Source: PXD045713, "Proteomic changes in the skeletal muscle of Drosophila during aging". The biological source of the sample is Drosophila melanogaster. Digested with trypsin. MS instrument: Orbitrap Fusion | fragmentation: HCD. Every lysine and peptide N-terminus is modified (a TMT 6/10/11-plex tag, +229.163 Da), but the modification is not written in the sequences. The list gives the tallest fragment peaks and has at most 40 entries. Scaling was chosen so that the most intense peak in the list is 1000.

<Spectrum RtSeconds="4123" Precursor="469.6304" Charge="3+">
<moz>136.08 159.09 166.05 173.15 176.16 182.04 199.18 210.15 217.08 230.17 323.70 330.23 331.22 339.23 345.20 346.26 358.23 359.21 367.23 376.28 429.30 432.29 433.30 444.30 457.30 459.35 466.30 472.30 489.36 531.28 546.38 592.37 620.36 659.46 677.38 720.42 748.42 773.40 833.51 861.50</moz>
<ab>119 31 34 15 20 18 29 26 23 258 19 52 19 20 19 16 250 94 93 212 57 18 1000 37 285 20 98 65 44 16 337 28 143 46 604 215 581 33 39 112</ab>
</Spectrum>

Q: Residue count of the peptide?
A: It contains 9 residues.

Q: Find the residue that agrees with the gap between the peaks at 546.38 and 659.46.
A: They sit 113.08 apart, and that matches leucine or isoleucine (L/I) (residue mass 113.08).

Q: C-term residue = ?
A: Lysine, i.e. K.

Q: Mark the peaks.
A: 136.08 imm. Y, 230.17 intact tag, 330.23 y4²⁺, 358.23 b1, 376.28 y1, 429.30 a2, 433.30 y2, 457.30 b2, 546.38 y3, 592.37 a3, 620.36 b3, 659.46 y4, 677.38 b4, 720.42 a5, 748.42 b5, 833.51 a6, 861.50 b6

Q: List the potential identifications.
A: QVYGALIGK
Estimated confidence: confident

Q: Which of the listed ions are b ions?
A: b1, b2, b3, b4, b5 and b6.

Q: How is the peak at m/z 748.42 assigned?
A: m/z: 748.42 | Ion: b5 | Description: the first 5 residues (QVYGA), charge 1+

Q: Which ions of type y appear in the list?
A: y1, y2, y3 and y4.